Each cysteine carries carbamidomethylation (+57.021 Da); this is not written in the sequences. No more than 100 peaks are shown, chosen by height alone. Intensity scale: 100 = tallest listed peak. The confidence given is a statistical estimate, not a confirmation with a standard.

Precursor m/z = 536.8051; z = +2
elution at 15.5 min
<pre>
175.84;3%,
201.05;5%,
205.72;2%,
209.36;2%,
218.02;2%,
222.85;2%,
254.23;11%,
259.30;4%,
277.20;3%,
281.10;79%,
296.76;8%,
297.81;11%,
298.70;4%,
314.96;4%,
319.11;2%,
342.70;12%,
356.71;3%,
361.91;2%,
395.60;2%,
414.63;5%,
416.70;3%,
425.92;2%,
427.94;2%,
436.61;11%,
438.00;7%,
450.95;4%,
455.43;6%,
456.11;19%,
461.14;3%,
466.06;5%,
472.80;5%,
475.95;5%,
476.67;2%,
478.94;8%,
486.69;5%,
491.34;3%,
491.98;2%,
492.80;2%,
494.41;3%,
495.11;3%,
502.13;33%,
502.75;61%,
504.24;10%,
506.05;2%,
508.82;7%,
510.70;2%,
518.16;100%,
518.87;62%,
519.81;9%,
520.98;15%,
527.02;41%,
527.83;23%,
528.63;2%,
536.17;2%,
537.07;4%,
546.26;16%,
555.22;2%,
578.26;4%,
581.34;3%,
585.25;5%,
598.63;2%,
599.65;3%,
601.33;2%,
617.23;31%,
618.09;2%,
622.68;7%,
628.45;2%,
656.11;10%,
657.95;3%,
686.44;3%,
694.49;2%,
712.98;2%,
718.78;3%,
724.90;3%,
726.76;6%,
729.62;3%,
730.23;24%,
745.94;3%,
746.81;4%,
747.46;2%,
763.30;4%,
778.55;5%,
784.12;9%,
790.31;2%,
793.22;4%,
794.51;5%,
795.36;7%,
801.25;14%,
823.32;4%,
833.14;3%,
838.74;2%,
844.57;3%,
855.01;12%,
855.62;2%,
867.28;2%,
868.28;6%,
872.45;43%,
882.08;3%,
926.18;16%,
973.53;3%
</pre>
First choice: VTAAIAEQAAK
Assignment confidence: 0.99
Calculated mass: 1071.5924 Da; Backbone bonds with an ion: 9 of 10; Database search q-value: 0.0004; Protein: Acetylornithine aminotransferase (argD, A0A2T5IIL7); Location: 60-70; Organism: Trichococcus patagoniensis; Neutral mass: 1071.596 Da; Stretches of unproven order: V1-T2
Fragment annotation:
y2	218.02
y5	546.26
y6	617.23
y7	730.23
y8	801.25
y9	872.45
y9^2	436.61
b4	342.70
b5	456.11
b6	527.02
b7	656.11
b8	784.12
b10	926.18
b5-H2O	438.00
a4	314.96
y6 iso1	618.09

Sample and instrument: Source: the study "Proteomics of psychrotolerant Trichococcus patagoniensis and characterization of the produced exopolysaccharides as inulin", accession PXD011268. Taxonomy: Trichococcus patagoniensis. Sample conditions: strain: DSM 18806T; material: cells; treatment: growth at 30 °C; extract: French press lysate, in-gel tryptic digest; fraction: gel slice c. Digestion protease: trypsin. Instrument: LTQ Orbitrap (fragmentation by CID). Fragment m/z values are accurate only to about 0.5.